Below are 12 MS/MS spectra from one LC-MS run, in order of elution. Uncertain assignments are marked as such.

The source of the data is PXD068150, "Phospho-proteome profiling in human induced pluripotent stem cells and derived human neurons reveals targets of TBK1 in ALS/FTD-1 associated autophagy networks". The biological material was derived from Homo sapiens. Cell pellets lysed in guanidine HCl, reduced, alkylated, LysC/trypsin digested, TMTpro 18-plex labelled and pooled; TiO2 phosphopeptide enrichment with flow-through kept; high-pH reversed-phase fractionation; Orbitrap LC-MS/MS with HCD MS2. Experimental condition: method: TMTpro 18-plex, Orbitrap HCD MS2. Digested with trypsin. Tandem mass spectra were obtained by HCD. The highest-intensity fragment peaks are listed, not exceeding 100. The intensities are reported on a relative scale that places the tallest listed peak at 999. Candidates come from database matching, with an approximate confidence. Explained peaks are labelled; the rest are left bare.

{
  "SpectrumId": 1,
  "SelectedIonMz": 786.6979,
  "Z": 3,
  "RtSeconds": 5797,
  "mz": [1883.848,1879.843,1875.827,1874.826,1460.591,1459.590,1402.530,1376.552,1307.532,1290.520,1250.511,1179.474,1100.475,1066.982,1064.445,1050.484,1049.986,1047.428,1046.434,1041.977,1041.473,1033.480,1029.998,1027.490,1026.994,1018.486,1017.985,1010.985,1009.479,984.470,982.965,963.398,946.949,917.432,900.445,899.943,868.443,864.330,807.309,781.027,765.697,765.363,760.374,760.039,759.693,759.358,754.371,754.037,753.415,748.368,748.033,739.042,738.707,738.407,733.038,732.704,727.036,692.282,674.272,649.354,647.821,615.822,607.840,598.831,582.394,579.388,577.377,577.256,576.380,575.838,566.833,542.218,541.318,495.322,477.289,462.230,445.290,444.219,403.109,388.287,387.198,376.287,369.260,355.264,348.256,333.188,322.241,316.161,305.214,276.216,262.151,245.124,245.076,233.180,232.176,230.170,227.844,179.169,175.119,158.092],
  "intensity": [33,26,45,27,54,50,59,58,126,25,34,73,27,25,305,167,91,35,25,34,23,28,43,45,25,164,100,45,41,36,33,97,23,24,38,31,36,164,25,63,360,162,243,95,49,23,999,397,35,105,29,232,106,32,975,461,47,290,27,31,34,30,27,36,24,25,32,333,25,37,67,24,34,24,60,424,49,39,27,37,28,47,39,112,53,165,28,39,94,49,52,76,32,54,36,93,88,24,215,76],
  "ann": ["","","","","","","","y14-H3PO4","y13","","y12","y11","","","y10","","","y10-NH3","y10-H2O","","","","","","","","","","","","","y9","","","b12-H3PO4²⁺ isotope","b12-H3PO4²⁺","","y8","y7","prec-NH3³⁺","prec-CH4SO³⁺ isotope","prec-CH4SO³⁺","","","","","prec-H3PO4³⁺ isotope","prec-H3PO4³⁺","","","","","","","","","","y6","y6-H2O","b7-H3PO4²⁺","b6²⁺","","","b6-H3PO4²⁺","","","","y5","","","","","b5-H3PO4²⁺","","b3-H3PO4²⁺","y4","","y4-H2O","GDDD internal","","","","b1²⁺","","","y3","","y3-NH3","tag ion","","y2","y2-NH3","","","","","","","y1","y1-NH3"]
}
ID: [TMTpro]-K[TMTpro]M[Oxidation]S[Phospho]GADTVGDDDEASR, very strong

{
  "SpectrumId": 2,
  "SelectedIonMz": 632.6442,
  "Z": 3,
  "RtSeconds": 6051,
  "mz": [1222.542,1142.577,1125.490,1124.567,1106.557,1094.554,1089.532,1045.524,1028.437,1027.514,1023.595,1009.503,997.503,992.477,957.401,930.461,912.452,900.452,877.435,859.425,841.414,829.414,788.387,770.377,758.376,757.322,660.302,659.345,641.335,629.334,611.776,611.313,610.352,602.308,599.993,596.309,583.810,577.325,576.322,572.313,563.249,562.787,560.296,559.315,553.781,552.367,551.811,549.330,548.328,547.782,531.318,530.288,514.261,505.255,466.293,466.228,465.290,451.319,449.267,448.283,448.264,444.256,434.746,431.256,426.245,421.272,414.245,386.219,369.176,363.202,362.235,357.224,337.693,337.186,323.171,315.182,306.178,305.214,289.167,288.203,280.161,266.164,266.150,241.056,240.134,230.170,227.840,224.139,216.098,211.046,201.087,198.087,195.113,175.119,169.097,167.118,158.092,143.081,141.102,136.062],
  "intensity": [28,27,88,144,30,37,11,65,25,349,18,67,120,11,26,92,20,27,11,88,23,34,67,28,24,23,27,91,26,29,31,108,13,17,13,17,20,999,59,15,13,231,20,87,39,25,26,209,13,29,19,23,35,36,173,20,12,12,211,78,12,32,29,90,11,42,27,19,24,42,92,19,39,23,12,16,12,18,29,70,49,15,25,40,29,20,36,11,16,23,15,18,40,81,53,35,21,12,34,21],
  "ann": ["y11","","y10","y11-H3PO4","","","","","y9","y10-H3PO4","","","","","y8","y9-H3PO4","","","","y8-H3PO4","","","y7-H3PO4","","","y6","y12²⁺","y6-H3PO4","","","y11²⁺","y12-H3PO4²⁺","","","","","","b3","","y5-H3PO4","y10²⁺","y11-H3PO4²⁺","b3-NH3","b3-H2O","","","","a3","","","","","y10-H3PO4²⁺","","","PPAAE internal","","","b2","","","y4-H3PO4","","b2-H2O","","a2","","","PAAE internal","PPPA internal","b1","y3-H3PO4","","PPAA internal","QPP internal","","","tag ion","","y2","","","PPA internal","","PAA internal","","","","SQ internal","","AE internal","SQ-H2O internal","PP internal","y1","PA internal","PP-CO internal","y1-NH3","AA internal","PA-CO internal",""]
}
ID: [TMTpro]-GSQPPPAAESQSS[Phospho]LR, moderate; alternatively [TMTpro]-GSQPPPAAESQS[Phospho]SLR, very weak
The doubt is over which residue is modified.

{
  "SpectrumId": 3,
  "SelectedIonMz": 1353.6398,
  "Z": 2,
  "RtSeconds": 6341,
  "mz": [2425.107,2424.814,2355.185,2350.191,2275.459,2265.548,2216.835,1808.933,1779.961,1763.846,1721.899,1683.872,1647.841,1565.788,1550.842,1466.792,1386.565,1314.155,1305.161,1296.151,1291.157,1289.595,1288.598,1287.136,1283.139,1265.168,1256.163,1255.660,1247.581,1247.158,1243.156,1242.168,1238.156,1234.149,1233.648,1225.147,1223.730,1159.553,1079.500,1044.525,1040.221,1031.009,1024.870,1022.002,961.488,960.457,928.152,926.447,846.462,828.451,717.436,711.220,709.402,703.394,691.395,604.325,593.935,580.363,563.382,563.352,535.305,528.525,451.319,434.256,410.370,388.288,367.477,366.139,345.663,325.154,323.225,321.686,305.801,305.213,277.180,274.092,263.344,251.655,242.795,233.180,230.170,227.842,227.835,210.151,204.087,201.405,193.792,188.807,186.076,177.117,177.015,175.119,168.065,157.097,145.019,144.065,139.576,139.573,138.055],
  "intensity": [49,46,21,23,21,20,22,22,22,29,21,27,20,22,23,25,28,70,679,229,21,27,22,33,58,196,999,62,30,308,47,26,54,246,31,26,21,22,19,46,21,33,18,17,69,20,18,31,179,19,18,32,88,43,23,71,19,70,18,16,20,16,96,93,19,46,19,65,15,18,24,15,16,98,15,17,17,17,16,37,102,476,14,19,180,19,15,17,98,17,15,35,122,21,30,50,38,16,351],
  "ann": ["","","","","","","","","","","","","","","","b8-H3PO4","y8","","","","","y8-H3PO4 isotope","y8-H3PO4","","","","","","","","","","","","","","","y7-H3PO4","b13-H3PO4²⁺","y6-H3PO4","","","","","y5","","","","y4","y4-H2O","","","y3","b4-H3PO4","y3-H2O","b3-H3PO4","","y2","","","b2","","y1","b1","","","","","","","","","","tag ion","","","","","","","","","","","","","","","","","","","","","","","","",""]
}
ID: [TMTpro]-ETS[Phospho]VSK[TMTpro]EDT[Phospho]DHEEK[TMTpro], moderate; alternatively [TMTpro]-ETSVS[Phospho]K[TMTpro]EDT[Phospho]DHEEK[TMTpro], very weak
The doubt is over which residue is modified.

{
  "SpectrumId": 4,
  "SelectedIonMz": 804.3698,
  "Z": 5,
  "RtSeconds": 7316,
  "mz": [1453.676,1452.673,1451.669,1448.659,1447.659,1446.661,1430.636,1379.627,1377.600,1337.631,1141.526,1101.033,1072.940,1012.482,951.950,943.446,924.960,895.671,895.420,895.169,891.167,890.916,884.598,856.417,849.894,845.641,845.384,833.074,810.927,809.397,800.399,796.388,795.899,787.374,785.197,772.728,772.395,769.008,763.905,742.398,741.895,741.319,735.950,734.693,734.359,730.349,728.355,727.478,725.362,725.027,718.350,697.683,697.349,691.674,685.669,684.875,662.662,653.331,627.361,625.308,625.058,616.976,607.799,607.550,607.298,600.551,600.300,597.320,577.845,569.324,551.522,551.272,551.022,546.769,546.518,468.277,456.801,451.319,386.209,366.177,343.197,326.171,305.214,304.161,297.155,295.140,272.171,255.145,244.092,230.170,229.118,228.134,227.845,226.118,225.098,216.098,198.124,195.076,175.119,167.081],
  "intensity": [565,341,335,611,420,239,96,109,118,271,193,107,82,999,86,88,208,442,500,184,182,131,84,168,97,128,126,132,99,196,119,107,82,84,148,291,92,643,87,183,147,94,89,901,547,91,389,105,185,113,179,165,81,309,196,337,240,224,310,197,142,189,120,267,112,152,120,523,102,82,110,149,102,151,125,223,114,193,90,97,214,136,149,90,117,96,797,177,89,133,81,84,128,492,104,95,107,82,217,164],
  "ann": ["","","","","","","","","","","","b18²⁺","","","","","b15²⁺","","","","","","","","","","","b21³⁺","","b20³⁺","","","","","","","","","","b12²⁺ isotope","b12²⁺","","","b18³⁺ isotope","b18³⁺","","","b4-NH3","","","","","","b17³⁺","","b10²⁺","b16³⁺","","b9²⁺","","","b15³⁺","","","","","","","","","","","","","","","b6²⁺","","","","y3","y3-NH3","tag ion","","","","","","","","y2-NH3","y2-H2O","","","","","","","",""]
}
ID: [TMTpro]-RLLGPAPEDDGGHNDHSQPQASQDQDSHTLS[Phospho]PQV, weak; alternatively [TMTpro]-RLLGPAPEDDGGHNDHSQPQASQDQDS[Phospho]HTLSPQV, very weak; alternatively [TMTpro]-RLLGPAPEDDGGHNDHSQPQAS[Phospho]QDQDSHTLSPQV, very weak; alternatively [TMTpro]-RLLGPAPEDDGGHNDHSQPQASQDQDSHT[Phospho]LSPQV, very weak
The doubt is over which residue is modified.

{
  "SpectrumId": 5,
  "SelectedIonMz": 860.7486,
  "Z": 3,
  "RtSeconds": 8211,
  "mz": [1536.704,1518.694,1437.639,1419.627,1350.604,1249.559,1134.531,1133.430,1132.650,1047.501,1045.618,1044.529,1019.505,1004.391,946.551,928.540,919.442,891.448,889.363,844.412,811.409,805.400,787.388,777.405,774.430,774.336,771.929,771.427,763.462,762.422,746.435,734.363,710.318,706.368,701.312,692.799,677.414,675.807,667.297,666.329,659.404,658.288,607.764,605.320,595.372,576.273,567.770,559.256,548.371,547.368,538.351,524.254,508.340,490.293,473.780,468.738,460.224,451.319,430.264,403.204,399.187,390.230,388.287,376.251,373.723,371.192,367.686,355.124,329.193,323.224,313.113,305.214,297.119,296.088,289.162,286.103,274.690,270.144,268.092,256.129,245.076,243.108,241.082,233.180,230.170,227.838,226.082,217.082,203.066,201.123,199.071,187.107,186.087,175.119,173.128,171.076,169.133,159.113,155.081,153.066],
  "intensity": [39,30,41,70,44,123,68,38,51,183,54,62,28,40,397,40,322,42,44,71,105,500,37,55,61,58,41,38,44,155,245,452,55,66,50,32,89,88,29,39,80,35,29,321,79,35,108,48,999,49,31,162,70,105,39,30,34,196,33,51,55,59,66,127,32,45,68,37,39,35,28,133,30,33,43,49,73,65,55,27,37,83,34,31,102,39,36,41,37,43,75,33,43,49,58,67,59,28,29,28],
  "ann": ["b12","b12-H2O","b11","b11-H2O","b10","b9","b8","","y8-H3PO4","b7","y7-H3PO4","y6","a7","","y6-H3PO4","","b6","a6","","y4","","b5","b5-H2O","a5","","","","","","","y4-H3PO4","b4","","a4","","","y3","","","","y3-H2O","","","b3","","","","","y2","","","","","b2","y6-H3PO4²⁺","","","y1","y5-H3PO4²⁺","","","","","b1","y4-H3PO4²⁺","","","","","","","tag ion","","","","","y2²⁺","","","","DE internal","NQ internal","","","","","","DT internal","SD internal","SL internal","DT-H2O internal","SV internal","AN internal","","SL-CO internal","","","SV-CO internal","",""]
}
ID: [TMTpro]-ANDEANQSDTSVSLS[Phospho]EPK[TMTpro], very strong

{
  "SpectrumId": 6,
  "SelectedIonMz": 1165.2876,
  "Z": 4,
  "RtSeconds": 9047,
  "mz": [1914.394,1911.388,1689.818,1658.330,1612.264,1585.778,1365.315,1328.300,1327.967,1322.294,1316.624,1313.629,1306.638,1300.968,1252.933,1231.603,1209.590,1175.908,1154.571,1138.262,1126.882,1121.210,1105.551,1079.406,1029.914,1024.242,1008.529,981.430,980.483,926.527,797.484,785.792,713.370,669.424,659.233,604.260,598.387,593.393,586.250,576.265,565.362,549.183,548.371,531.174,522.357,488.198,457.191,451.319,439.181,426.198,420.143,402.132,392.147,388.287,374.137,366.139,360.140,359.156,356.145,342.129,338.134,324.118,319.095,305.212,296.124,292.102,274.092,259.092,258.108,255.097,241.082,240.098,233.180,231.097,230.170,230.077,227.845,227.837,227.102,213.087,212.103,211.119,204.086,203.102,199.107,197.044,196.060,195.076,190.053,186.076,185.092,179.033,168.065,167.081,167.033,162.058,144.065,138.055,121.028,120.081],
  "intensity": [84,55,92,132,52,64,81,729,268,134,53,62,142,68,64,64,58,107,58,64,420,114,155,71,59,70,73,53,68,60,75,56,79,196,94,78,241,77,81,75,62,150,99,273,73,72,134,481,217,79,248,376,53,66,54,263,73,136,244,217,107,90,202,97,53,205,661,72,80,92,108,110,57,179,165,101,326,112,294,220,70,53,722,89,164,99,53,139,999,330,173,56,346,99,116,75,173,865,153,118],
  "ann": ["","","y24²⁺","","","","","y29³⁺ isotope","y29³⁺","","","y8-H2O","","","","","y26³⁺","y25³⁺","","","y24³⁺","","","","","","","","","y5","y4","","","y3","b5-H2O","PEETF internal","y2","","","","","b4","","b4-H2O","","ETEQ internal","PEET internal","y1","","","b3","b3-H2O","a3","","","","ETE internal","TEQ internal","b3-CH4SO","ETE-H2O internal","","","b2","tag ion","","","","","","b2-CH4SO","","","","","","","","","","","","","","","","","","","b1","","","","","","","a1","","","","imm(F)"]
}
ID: [Acetyl]-M[Oxidation]ETEQPEETFPNTETNGEFGK[TMTpro]RPAEDM[Oxidation]EEEQAFK[TMTpro], strong

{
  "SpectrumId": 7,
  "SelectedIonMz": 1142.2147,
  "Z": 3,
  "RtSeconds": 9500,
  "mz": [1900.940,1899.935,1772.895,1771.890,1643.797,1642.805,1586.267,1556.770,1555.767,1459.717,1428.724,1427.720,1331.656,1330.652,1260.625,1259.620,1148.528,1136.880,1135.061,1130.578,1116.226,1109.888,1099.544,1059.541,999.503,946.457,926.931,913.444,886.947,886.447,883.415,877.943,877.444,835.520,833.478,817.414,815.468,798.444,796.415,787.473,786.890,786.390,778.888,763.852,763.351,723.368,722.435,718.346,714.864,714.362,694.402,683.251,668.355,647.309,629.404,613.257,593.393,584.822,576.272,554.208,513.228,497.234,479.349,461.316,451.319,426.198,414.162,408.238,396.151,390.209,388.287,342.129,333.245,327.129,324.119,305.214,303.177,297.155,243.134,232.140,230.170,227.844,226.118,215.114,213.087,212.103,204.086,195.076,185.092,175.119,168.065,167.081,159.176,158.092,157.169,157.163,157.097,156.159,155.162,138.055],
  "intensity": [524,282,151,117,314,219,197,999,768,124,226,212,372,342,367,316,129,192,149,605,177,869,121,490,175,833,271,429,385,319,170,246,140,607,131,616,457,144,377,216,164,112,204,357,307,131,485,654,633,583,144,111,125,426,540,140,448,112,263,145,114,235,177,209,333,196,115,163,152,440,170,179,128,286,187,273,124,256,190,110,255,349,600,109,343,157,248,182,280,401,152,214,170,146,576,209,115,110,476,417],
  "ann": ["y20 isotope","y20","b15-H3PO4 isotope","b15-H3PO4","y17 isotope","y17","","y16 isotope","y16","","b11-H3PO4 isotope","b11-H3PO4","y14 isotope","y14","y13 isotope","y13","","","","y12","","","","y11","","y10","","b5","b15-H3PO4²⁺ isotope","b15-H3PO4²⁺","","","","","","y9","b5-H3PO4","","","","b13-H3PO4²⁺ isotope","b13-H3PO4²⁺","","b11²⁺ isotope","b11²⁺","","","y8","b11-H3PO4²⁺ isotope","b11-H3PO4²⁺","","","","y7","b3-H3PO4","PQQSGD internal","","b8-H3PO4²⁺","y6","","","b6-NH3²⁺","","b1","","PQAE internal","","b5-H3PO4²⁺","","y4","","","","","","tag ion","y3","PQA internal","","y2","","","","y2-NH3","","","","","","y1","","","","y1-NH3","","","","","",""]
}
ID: [TMTpro]-RVS[Phospho]GEPQQSGDGSLSPQAEAIEVAAGESAGR, very strong

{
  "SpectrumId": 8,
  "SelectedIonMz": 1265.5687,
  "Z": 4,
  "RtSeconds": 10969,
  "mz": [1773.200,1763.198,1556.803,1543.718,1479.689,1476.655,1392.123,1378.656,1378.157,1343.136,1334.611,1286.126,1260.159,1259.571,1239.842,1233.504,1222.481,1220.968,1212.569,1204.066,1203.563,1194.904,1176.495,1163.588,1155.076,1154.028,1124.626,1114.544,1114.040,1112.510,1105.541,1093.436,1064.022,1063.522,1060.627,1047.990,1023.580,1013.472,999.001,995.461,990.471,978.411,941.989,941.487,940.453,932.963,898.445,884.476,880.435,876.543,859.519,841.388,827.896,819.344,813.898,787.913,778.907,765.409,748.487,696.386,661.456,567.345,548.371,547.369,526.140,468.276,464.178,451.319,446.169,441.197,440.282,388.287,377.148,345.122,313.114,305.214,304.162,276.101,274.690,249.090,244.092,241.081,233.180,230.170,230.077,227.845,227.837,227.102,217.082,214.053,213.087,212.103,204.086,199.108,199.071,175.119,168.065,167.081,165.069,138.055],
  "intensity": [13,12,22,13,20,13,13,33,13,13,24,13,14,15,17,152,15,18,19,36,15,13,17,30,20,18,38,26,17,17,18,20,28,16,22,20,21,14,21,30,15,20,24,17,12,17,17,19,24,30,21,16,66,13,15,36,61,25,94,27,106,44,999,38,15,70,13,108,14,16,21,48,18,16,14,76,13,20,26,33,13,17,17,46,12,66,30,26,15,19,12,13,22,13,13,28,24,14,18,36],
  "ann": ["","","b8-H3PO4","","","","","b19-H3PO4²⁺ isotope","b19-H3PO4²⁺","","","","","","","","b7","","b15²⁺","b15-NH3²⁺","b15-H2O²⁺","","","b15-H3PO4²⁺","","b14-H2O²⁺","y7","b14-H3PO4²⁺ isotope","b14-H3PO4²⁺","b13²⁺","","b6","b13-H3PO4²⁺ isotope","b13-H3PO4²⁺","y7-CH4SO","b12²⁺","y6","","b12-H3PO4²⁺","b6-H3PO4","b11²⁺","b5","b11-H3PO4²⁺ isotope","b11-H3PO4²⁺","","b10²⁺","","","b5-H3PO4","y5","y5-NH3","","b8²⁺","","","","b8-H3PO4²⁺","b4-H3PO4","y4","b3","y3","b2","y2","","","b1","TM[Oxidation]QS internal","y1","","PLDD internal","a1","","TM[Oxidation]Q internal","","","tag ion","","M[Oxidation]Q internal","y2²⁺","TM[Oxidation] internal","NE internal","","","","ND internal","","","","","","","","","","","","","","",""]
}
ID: [TMTpro]-YVES[Phospho]DDEK[TMTpro]PLDDETVNEDASNENS[Phospho]ENDITM[Oxidation]QSLPK[TMTpro], weak; alternatively [TMTpro]-YVES[Phospho]DDEK[TMTpro]PLDDETVNEDAS[Phospho]NENSENDITM[Oxidation]QSLPK[TMTpro], weak; alternatively [TMTpro]-YVES[Phospho]DDEK[TMTpro]PLDDET[Phospho]VNEDASNENSENDITM[Oxidation]QSLPK[TMTpro], very weak
The doubt is over which residue is modified.

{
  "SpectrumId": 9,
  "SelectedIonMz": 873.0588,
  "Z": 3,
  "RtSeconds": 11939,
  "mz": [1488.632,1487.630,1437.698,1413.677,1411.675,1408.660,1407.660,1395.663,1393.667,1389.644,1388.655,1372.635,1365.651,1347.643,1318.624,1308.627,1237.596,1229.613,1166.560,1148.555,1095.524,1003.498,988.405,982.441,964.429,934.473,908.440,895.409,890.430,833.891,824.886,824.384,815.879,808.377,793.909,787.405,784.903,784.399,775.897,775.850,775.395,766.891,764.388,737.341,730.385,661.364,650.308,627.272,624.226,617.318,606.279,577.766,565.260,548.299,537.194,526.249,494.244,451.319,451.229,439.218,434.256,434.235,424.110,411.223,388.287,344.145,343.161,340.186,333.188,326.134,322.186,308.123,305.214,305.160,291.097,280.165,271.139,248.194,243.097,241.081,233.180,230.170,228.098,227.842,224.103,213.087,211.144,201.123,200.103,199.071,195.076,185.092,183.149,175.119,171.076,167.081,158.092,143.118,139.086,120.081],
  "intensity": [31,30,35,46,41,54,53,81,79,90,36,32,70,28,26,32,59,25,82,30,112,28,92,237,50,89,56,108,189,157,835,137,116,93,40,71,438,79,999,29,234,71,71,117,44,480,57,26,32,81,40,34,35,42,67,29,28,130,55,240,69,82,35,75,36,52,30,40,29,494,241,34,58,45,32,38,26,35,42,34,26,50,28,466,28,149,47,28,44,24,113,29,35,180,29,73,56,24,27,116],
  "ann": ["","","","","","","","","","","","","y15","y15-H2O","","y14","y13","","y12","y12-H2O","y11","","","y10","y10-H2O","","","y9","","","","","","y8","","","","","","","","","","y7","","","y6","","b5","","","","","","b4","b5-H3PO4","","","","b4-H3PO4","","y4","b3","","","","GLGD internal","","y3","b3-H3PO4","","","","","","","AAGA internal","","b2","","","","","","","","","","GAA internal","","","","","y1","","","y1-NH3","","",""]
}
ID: [Acetyl]-AET[Phospho]LSGLGDSGAAGAAALSSASSETGTR, moderate; alternatively [Acetyl]-AETLS[Phospho]GLGDSGAAGAAALSSASSETGTR, very weak
The doubt is over which residue is modified.

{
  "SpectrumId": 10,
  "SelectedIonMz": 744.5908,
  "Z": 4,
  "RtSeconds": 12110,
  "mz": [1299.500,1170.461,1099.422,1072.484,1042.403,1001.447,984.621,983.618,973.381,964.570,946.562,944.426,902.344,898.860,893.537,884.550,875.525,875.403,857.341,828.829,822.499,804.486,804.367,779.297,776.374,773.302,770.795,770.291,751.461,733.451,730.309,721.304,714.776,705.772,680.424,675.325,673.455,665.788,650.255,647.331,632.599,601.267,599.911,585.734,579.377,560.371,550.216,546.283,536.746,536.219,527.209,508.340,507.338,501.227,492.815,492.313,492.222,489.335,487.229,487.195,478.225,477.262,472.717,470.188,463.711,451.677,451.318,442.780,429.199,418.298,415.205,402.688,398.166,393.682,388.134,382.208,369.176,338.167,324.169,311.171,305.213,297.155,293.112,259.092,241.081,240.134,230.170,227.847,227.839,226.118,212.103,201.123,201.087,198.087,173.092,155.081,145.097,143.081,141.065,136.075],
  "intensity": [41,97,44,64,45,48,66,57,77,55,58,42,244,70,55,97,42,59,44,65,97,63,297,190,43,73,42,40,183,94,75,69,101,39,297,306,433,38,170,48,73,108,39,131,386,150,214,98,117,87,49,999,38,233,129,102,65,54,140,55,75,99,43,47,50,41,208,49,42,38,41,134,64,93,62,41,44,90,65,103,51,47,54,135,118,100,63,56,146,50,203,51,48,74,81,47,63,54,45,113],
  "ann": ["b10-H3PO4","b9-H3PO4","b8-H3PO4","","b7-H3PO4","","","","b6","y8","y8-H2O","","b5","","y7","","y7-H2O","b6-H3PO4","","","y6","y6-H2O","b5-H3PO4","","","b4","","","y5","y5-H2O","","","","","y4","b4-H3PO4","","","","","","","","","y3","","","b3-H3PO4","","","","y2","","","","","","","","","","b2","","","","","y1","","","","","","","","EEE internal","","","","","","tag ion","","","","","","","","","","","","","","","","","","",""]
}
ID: [TMTpro]-GDS[Phospho]EEAS[Phospho]GAEEEVGTVAAAATAGK[TMTpro], very strong

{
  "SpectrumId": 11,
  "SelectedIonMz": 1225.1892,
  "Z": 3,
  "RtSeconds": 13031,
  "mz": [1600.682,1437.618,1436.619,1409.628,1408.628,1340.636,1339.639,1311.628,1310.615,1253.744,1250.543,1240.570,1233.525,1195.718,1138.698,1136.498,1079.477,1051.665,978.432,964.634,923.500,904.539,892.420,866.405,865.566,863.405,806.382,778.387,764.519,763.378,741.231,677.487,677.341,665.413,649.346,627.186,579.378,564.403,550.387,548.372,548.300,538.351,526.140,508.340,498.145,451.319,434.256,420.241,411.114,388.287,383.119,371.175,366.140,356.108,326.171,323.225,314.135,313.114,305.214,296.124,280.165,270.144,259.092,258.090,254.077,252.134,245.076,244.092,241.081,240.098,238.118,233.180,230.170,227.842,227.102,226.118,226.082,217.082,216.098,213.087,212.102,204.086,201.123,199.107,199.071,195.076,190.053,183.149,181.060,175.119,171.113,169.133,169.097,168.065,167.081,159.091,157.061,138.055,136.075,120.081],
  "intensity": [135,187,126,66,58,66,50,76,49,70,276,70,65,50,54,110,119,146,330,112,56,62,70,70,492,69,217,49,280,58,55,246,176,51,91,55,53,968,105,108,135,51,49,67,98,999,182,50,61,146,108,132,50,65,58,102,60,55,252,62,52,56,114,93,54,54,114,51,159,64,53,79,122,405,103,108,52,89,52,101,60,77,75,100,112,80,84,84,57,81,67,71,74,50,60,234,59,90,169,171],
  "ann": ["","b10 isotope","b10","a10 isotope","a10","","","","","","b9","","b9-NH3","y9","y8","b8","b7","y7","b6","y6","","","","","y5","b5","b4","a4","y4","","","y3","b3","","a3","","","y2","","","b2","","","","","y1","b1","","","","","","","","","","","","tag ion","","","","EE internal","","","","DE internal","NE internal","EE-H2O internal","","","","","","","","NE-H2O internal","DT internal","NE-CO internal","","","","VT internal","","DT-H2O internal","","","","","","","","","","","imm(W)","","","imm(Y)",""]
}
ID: [TMTpro]-ENEEGDTGNWYS[Phospho]S[Phospho]DEDEGGSSVTSILK[TMTpro], moderate; alternatively [TMTpro]-ENEEGDTGNWY[Phospho]SS[Phospho]DEDEGGSSVTSILK[TMTpro], very weak; alternatively [TMTpro]-ENEEGDTGNWY[Phospho]S[Phospho]SDEDEGGSSVTSILK[TMTpro], very weak
The doubt is over which residue is modified.

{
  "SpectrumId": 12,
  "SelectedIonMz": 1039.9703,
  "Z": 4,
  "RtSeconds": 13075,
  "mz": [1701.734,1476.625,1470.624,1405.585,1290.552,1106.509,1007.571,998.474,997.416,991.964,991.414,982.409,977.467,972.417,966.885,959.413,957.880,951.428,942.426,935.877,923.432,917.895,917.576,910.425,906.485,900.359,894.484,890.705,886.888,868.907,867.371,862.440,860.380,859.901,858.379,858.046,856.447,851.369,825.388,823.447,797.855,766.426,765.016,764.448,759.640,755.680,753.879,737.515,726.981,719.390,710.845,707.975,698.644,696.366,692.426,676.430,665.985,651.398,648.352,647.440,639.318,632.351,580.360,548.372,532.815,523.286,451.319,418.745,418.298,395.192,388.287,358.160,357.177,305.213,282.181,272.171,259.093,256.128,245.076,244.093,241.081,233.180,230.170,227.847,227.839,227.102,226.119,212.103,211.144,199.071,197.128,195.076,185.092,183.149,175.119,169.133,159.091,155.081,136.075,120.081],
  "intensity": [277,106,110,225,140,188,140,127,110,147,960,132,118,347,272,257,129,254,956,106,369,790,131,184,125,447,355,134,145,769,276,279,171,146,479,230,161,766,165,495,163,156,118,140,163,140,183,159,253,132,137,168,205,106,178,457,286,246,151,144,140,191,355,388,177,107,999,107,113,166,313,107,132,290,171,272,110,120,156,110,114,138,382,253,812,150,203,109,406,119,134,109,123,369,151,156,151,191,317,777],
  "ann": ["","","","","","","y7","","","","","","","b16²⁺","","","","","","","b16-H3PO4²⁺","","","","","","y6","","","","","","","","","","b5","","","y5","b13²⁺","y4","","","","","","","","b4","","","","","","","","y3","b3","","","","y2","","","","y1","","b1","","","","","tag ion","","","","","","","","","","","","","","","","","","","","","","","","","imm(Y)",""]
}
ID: [TMTpro]-LDDAHS[Phospho]LGSGAGEGYEPIS[Phospho]DDELDEILAGDAEK[TMTpro], weak; alternatively [TMTpro]-LDDAHSLGS[Phospho]GAGEGYEPIS[Phospho]DDELDEILAGDAEK[TMTpro], very weak
The doubt is over which residue is modified.